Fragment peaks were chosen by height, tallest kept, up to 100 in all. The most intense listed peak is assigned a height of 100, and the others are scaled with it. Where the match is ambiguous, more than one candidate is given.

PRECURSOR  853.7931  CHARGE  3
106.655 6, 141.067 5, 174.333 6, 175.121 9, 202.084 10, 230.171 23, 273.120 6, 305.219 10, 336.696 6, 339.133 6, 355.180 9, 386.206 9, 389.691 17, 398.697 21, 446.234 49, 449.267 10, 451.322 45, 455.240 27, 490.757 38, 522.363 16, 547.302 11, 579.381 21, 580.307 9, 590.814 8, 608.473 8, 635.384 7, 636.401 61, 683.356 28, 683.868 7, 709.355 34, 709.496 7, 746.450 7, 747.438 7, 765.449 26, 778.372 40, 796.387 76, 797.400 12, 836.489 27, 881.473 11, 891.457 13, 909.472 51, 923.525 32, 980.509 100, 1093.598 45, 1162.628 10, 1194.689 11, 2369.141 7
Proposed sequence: (+304.21)-GSMESLALSNATGLSAEGGAK(+304.21), 0.99
Monoisotopic mass: 2558.3507 Da | Backbone bonds with an ion: 15 of 20 | Residues whose order the peaks leave open: G1-S2, S9-T12, G13-L14
Fragment assignments: int(SN) = 202.084, int(SNA) = 273.120, int(ALSN) = 386.206, b2 = 449.267, y1 = 451.322, y2 = 522.363, y9^2 = 547.302, y3 = 579.381, b3 = 580.307, y4 = 636.401, b4 = 709.355, y5-H2O = 747.438, y5 = 765.449, b5-H2O = 778.372, b5 = 796.387, y6 = 836.489, a6 = 881.473, b6-H2O = 891.457, b6 = 909.472, y7 = 923.525, b7 = 980.509, b8 = 1093.598, b9-H2O = 1162.628

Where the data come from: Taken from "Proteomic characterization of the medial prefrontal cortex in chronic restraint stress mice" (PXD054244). Taxonomy: Mus musculus. Conditions of this sample: material: medial prefrontal cortex. Protein digestion was performed with trypsin. Run on Orbitrap Fusion Lumos.